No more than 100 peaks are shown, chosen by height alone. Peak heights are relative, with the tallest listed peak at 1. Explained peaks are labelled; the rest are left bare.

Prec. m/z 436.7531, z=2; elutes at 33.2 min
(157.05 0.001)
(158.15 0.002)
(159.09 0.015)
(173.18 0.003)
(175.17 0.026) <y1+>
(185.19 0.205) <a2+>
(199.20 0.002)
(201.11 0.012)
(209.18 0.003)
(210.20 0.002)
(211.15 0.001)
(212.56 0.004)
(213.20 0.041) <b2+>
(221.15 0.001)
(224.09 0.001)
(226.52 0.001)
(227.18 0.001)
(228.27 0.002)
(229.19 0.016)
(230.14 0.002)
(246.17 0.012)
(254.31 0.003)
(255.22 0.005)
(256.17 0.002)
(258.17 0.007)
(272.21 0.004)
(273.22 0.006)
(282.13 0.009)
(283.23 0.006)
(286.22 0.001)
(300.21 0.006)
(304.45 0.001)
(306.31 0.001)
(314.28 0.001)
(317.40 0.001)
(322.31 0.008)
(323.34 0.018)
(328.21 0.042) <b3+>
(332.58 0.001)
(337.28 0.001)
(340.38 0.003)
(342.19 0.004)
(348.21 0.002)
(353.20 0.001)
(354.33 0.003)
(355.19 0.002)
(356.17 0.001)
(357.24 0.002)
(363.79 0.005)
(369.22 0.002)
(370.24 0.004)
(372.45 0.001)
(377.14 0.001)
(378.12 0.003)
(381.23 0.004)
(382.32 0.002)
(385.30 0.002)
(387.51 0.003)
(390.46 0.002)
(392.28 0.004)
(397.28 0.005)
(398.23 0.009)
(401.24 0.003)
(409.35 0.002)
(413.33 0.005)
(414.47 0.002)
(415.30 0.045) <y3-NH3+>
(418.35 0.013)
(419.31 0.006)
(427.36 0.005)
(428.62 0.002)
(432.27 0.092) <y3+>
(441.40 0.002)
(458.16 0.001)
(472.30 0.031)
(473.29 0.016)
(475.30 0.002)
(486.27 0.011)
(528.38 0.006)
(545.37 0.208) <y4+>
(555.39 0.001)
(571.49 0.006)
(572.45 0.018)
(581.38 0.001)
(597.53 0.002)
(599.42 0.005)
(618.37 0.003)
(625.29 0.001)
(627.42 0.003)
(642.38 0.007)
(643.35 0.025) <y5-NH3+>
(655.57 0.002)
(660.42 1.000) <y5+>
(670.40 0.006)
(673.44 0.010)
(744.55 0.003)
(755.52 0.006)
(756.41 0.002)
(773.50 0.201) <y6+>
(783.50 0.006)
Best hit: VIDIWAR
Certainty: very high
Modifications: none; Formula: C41H65N11O10; Error: +0.1 ppm; Matched intensity: 82%; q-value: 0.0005; Order not shown by the fragments: W5-A6

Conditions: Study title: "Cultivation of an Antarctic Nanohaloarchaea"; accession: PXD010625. The study cultivates the Antarctic nanohaloarchaeon Candidatus Nanohaloarchaeum antarcticus and shows it depends on the haloarchaeal host Halorubrum lacusprofundi. Proteomics of an enrichment co-culture rich in the nanohaloarchaeon assessed its metabolic pathways and the very large SPEARE protein. Protein from one culture was separated by gel electrophoresis into molecular-weight slices, and each slice was analysed. Cell pellet bead-beaten in RIPA buffer; proteins separated on 3-8% Tris-acetate gel, silver-stained, sliced by size range, reduced, alkylated, trypsin-digested in gel; nanoLC-MS/MS on Orbitrap Fusion Lumos. Experimental condition: run type: fraction series; organism: Candidatus Nanohaloarchaeum antarcticus with Halorubrum lacusprofundi (enrichment co-culture); material: cells (whole cell protein extract); extract: SDS-PAGE gel slice, in-gel trypsin digest; fraction: gel slice 175-315 kDa. Enzyme used for proteolysis: trypsin. MS instrument: Orbitrap Fusion Lumos. Low-resolution MS/MS; allow 0.5 m/z on fragment masses.